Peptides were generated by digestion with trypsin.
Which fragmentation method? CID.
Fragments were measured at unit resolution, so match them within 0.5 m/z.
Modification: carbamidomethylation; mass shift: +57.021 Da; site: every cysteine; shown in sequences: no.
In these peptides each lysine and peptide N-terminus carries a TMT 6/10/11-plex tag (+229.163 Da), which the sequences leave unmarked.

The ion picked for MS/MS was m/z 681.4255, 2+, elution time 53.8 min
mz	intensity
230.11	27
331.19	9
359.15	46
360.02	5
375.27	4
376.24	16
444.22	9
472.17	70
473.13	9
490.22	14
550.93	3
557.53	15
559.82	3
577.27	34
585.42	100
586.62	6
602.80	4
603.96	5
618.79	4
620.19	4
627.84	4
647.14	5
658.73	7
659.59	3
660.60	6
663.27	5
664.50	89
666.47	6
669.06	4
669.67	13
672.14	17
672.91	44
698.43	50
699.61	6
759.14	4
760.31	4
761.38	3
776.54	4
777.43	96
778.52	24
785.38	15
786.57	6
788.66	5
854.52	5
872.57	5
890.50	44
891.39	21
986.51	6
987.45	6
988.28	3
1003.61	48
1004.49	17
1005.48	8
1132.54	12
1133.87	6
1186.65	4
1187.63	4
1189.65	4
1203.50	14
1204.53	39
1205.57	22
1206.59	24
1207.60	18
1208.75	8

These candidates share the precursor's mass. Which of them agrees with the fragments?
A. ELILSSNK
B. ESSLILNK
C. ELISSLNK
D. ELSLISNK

Pick A, ELILSSNK.

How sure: firm, 99%
Peaks accounted for:
331.19 a1
359.15 b1
360.02 b1 M+1
376.24 y1
444.22 a2
472.17 b2
473.13 b2 M+1
490.22 y2
577.27 y3
585.42 b3
586.62 b3 M+1
664.50 y4
672.14 p-H2O 2+
698.43 b4
699.61 b4 M+1
777.43 y5
778.52 y5 M+1
785.38 b5
786.57 b5 M+1
854.52 b6-H2O
890.50 y6
891.39 y6 M+1
986.51 b7
1003.61 y7
1004.49 y7 M+1